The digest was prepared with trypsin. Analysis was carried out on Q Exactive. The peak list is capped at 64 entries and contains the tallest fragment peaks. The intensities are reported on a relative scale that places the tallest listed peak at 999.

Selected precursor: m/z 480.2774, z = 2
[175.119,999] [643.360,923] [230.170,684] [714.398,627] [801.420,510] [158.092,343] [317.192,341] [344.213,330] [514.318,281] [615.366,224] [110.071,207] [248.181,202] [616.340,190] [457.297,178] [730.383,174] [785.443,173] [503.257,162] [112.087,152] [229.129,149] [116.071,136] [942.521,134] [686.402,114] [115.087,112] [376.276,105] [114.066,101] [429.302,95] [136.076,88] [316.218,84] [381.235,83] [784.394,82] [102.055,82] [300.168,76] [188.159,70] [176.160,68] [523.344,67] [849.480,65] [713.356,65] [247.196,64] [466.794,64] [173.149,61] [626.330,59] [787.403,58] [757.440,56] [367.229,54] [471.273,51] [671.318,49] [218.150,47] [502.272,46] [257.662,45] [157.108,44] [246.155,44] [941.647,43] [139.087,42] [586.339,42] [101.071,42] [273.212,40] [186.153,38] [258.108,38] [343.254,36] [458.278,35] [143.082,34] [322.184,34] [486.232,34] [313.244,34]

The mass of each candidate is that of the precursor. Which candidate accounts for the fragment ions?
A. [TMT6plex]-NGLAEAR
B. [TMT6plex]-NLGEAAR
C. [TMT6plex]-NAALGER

Answer: B
A count of matched b and y ions gives 7 for A, 10 for B and 4 for C.

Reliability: 0.99
What each peak is: [(102.055, "imm(E)"), (112.087, "imm(R-NH3)"), (115.087, "int AA-CO"), (143.082, "int AA"), (157.108, "y1-H2O+"), (158.092, "y1-NH3+"), (175.119, "y1+"), (229.129, "y2-NH3+"), (230.170, "whole tag"), (246.155, "y2+"), (258.108, "int GEA"), (300.168, "y3-NH3+"), (316.218, "a1+"), (317.192, "y3+"), (344.213, "b1+"), (429.302, "a2+"), (457.297, "b2+"), (471.273, "prec-H2O++"), (486.232, "y5-NH3+"), (503.257, "y5+"), (514.318, "b3+"), (615.366, "a4+"), (616.340, "y6+"), (626.330, "b4-NH3+"), (643.360, "b4+"), (686.402, "a5+"), (714.398, "b5+")]